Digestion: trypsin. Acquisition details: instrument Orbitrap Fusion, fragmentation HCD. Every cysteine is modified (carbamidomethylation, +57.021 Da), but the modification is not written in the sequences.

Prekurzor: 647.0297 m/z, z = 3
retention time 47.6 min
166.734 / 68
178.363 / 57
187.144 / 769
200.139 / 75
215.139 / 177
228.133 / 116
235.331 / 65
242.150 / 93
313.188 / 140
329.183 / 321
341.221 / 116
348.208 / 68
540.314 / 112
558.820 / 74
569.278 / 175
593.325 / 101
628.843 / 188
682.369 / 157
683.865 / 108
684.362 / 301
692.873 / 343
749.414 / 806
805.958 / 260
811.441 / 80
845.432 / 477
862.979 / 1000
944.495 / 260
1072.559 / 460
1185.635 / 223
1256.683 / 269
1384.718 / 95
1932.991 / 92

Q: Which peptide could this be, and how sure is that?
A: TLNLLQAIQVYIEHQR
Confidence: 0.99

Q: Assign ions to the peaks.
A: a2 187.14; internal LN-CO 200.14; b2 215.14; internal LN 228.13; internal LQ 242.15; internal LQA 313.19; b3 329.18; internal LNL 341.22; y4 569.28; y9 2+ 593.33; y10 2+ 628.84; y5 682.37; y11-H2O 2+ 683.87; y11-NH3 2+ 684.36; y11 2+ 692.87; y12 2+ 749.41; y13 2+ 805.96; y6 845.43; y14 2+ 862.98; y7 944.50; y8 1072.56; y9 1185.64; y10 1256.68; y11 1384.72